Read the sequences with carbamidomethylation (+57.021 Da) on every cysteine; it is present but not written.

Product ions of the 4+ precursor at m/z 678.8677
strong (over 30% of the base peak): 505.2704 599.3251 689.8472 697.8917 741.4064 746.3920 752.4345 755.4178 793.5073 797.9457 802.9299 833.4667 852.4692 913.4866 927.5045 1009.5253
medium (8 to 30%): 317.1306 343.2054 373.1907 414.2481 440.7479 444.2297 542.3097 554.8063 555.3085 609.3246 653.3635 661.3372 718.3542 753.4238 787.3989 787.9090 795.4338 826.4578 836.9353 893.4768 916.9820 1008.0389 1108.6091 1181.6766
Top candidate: unassigned

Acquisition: Species: Myxococcus xanthus DK 1622. Recorded for this sample: strain: DK1622 background; material: cells. Protein cleavage by trypsin. Measured on Orbitrap Exploris 480 (HCD).